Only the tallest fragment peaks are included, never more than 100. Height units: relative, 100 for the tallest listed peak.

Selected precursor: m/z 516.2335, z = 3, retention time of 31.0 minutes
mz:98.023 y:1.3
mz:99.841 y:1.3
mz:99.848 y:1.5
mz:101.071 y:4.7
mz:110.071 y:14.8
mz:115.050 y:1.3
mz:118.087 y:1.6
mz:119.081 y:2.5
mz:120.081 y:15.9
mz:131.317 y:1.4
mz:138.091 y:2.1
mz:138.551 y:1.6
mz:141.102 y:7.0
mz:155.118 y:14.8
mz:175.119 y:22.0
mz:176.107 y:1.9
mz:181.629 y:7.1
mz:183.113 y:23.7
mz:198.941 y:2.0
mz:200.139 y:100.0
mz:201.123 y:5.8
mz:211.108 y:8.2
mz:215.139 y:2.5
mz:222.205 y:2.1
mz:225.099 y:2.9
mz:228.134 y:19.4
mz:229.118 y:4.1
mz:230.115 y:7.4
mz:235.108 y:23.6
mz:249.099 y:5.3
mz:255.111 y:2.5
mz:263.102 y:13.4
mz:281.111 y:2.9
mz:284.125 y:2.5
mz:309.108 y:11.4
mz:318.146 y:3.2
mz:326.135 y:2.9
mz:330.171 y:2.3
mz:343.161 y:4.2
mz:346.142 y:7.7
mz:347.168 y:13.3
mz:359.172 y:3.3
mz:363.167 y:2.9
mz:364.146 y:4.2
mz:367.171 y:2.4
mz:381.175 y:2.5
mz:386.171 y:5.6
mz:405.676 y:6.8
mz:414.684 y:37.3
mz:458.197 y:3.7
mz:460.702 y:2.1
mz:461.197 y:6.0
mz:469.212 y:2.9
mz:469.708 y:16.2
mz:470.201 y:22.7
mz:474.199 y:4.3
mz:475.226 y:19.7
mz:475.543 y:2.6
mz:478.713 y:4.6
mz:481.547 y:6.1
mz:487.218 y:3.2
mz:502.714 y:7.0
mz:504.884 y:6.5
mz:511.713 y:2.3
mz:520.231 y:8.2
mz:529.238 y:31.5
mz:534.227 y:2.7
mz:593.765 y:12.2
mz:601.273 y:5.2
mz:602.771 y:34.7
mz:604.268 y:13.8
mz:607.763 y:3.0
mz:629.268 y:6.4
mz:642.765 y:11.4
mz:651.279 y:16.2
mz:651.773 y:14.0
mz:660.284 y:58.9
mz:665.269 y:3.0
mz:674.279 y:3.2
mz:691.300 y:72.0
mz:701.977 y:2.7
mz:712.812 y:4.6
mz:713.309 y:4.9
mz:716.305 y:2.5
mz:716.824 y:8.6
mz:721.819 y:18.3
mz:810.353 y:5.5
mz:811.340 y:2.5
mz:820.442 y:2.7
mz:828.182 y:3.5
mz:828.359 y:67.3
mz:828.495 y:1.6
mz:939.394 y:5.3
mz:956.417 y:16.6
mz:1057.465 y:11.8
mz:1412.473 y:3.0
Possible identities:
1. NLDFTQHSEQGDR (99%)
Molecular formula: C63H95N21O25; Error: -1.4 ppm; Observed mass: 1545.679 Da
Peak assignments: {"imm. Q": 101.071, "imm. H": 110.071, "imm. F": 120.081, "y(1)+": 175.119, "a(2)+": 200.139, "LD-CO internal": 201.123, "b(2)-NH3+": 211.108, "HS internal": 225.099, "b(2)+": 228.134, "LD internal": 229.118, "TQ internal": 230.115, "DF-CO internal": 235.108, "DF internal": 263.102, "b(3)-NH3+": 326.135, "b(3)+": 343.161, "y(3)+": 347.168, "TQH internal": 367.171, "y(7)-H2O++": 405.676, "y(7)++": 414.684, "y(4)-NH3+": 458.197, "y(8)-H2O++": 469.708, "y(8)-NH3++": 470.201, "y(4)+": 475.226, "y(8)++": 478.713, "y(9)-H2O++": 520.231, "y(9)++": 529.238, "y(10)-H2O++": 593.765, "y(10)++": 602.771, "y(5)+": 604.268, "y(11)-H2O++": 651.279, "y(11)-NH3++": 651.773, "y(11)++": 660.284, "y(6)-NH3+": 674.279, "y(6)+": 691.300, "y(12)++": 716.824, "y(7)-H2O+": 810.353, "y(7)-NH3+": 811.340, "y(7)+": 828.359, "y(8)-NH3+": 939.394, "y(8)+": 956.417, "y(9)+": 1057.465}

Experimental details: Source organism: Arabidopsis thaliana. Recorded for this sample: genotype: DCS1 overexpression (YFP tag); treatment: immunoprecipitation bait DCS1 (YFP tag). The proteins were cleaved with trypsin. The peptide ions were fragmented by HCD; the mass spectrometer was Orbitrap Fusion.